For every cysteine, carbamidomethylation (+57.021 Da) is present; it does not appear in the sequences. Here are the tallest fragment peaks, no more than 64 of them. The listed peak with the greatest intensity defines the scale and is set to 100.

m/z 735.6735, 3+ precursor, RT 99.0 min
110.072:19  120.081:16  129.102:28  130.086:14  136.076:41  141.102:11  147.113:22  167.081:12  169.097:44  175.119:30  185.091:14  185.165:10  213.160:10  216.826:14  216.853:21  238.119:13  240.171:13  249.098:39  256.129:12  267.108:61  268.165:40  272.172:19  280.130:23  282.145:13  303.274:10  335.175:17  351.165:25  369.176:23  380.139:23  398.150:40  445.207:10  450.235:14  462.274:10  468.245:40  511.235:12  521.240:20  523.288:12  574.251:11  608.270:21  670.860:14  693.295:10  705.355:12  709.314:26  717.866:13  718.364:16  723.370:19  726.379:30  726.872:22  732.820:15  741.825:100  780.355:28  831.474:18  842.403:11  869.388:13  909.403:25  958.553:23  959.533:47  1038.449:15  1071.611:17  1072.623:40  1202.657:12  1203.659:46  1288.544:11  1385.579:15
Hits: {"EAPAVPSAPPSYEEATSGEGMK": "very high, 99%"}
Theoretical neutral mass: 2203.9943 Da | Mass error: +2.0 ppm | Share of listed intensity explained: 48% | Backbone bonds with an ion: 13 of 21 | Observed mass: 2203.999 Da
Peaks accounted for: 129.10 is y1-H2O; 130.09 is y1-NH3; 136.08 is immonium Y; 147.11 is y1; 238.12 is internal PSA-H2O; 256.13 is internal PSA; 268.17 is internal PAV; 280.13 is b3-H2O; 282.15 is internal PPS; 335.18 is y3; 351.17 is b4-H2O; 369.18 is b4; 445.21 is internal PPSY; 450.24 is b5-H2O; 468.25 is b5; 521.24 is y5; 523.29 is internal PAVPSA; 574.25 is internal PPSYE; 608.27 is y6; 693.30 is y13^2+; 705.36 is b8-H2O; 709.31 is y7; 723.37 is b8; 732.82 is y14-H2O^2+; 741.83 is y14^2+; 780.36 is y8; 869.39 is y17^2+; 909.40 is y9; 1038.45 is y10; 1288.54 is y12; 1385.58 is y13
Probably co-isolated: EHMIQNEVSILR (2+), giving 175.12 is y1; 267.11 is b2; 398.15 is b3; 511.24 is b4; 1071.61 is y9; 1202.66 is y10

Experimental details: This one is from Homo sapiens. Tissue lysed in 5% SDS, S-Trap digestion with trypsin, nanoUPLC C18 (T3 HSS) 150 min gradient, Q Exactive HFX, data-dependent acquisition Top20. Experimental condition: material: brain tissue; clinical group: control. Protein digestion was performed with trypsin. Dissociation method: HCD.